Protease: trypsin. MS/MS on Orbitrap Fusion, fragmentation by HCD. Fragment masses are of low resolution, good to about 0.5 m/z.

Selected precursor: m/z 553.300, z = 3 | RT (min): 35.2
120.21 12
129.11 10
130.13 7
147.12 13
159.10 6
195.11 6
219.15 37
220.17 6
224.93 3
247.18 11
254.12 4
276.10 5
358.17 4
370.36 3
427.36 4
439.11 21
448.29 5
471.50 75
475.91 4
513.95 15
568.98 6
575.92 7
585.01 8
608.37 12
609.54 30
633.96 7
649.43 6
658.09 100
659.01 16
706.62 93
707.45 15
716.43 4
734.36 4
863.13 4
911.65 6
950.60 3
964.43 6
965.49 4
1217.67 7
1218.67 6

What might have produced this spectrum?
1. VFPPPRPPPPNWEK	99%

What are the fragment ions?
y1+ (147.12); y2+ (276.10); y8+ (964.43); y10+ (1217.67); y10++ (609.54); y11++ (658.09); y11+++ (439.11); y12++ (706.62); y12+++ (471.50); b2+ (247.18); y1-H2O+ (129.11); a2+ (219.15); imm. F (120.21); imm. W (159.10); y8+ iso1 (965.49); y10+ iso1 (1218.67)